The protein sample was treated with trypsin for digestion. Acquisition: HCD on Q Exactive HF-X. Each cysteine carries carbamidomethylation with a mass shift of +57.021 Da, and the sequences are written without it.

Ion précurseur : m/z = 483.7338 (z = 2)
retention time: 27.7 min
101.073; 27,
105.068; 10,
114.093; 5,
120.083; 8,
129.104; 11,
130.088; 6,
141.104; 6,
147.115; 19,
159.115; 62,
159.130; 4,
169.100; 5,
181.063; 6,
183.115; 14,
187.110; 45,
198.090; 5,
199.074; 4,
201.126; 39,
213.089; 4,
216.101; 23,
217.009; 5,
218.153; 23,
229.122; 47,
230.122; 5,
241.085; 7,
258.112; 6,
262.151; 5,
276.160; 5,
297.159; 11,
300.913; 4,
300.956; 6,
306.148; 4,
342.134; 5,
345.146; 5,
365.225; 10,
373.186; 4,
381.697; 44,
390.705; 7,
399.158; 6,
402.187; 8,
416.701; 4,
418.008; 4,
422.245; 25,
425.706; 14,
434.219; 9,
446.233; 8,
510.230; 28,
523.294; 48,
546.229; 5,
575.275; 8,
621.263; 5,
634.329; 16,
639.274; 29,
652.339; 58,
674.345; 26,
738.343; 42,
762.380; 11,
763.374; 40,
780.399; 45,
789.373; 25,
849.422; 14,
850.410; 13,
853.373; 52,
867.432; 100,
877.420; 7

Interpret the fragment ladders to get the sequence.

Precursor neutral mass is 965.453 Da (m/z 483.7338, charge state 2+).

Reading from the C-terminal end, the y series starts at water plus a proton (19.018):
y1 147.115: +128.097 = K
y2 276.160: +129.045 = E
y4 510.230: +234.070 = a gap consistent with M(+15.99) + S
y5 639.274: +129.044 = E
y6 738.343: +99.069 = V
y7 853.373: +115.030 = D
Remaining mass between the last y ion and MH+: 113.09 = L/I

So far the sequence reads LDVE<234.070>EK, with masses in place of the unread parts. I and L are not distinguished.

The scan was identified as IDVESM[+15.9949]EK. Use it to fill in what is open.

- SM[+15.9949]: calculated 234.067, observed 234.070
Its calculated mass is 965.438 Da, and the precursor gives 965.453.

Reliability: 99%
Peak assignments:
| m/z | ion |
|---|---|
| 147.115 | y1 |
| 276.160 | y2 |
| 510.230 | y4 |
| 639.274 | y5 |
| 738.343 | y6 |
| 853.373 | y7 |
| 229.122 | b2 |
| 129.104 | y1-H2O |
| 130.088 | y1-NH3 |
| 446.233 | y4-CH4SO |
| 575.275 | y5-CH4SO |
| 621.263 | y5-H2O |
| 674.345 | y6-CH4SO |
| 789.373 | y7-CH4SO |
| 201.126 | a2 |
Probable co-eluting peptide: VSQETGFAK/2 at m/z 483.75, with b2 187.110, y2 218.153, y3 365.225, y4 422.245, y5 523.294, y6 652.339, y7 780.399, y8 867.432